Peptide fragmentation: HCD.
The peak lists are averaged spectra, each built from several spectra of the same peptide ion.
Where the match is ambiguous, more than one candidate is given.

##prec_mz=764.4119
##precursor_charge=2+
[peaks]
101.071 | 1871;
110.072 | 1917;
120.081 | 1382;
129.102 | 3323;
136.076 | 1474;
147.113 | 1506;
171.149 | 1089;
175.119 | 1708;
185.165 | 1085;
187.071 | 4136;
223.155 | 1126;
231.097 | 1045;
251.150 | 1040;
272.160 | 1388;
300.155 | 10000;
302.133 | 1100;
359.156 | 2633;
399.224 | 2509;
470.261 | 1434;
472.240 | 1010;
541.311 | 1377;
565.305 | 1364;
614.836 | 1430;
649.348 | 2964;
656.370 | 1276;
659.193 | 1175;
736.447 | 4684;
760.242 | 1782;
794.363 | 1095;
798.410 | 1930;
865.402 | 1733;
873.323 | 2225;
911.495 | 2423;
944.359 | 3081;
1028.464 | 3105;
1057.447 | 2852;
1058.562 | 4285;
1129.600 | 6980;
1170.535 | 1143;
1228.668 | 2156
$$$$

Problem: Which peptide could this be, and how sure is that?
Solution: DALVAFLEQHKEK
Chance of being right: 0.99

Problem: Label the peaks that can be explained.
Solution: 101.071 Imm-Q, 110.072 Imm-H, 120.081 Imm-F, 129.102 y1-H2O, 147.113 y1, 187.071 b2, 272.160 a3, 300.155 b3, 399.224 b4, 470.261 b5, 541.311 y4, 565.305 y9 2+, 614.836 y10 2+, 798.410 y6, 911.495 y7, 1058.562 y8, 1129.600 y9, 1228.668 y10

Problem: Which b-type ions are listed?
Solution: b2, b3, b4 and b5.